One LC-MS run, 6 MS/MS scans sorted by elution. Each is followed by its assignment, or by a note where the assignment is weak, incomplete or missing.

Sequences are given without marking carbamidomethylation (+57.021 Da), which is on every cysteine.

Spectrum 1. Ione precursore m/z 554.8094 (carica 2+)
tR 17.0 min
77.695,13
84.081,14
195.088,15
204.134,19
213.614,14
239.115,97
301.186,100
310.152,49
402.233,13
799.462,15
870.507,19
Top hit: THAIGQVTPGK - secure
Assignments: 84.081 (immonium K-17), 204.134 (y2), 239.115 (b2), 301.186 (y3), 310.152 (b3), 402.233 (y4), 799.462 (y8), 870.507 (y9)

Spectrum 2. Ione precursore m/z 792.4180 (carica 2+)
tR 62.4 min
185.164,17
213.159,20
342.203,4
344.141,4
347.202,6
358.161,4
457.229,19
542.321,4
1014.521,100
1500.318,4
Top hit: LVEDIPATSPVDTAR - probable
Assignments: 185.164 (a2), 213.159 (b2), 342.203 (b3), 347.202 (y3), 358.161 (EDI internal), 457.229 (b4), 1014.521 (y10)

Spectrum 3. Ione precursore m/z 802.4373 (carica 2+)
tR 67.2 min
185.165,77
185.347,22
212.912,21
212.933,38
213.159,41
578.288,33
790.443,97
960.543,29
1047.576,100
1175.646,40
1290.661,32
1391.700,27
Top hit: VLTDGASGILVSQTSR - probable
Assignments: 185.165 (a2), 213.159 (b2), 578.288 (y5), 790.443 (y7), 960.543 (y9), 1047.576 (y10), 1290.661 (y13), 1391.700 (y14)

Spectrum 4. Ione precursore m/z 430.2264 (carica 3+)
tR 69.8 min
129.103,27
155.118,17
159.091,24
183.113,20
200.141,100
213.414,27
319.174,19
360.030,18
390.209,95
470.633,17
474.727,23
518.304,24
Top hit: NLLDEWKASGR - probable
Assignments: 159.091 (immonium W), 200.141 (a2), 319.174 (y3), 390.209 (y4), 474.727 (y8^2), 518.304 (y5)

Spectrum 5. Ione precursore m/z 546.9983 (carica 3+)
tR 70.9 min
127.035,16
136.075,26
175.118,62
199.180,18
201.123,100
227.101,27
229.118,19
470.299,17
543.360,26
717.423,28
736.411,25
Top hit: ILKEVLPESSGVIVR - outside chance
Assignments: 175.118 (y1), 199.180 (a2), 470.299 (LKEV internal), 543.360 (y5), 717.423 (y7)

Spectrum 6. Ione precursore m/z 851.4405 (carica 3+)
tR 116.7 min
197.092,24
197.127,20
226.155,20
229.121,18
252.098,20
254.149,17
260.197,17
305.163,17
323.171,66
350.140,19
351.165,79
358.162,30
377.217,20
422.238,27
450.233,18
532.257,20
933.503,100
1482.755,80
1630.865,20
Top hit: no confident match

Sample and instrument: The sample was prepared from Microbacterium sp. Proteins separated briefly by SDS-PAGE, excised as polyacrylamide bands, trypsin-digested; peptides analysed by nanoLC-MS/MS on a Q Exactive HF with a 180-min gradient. Sample details: strain: Viu2A. The digestion used trypsin. The instrument was Q Exactive HF.